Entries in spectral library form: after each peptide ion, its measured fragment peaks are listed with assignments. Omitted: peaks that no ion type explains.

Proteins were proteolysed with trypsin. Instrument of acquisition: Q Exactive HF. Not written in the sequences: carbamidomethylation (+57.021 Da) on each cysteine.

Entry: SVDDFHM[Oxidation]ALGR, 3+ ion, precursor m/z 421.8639
158.092 : 28 y1-NH3
159.112 : 1000 a2
175.119 : 276 y1
187.107 : 193 b2
232.139 : 54 y2
285.133 : 52 internal FH
318.681 : 130 y6-CH4SO++
350.680 : 172 y6++
392.218 : 23 y7-CH4SO++
416.260 : 167 y4
424.215 : 49 y7++
499.297 : 366 y5-CH4SO
507.242 : 352 y9-CH4SO++
515.188 : 24 internal DDFH
539.240 : 344 y9++
563.292 : 103 y5
636.355 : 86 y6-CH4SO
Match confidence: near certain, 99%

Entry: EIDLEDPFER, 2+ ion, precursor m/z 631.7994
175.118 : 220 y1
201.123 : 247 internal ID-CO
215.139 : 563 a2
225.123 : 114 b2-H2O
229.117 : 65 internal ID
243.133 : 164 b2
340.148 : 119 b3-H2O
358.159 : 65 b3
548.281 : 1000 y4
663.310 : 189 y5
792.349 : 276 y6
905.428 : 66 y7
1020.459 : 339 y8
Match confidence: near certain, 99%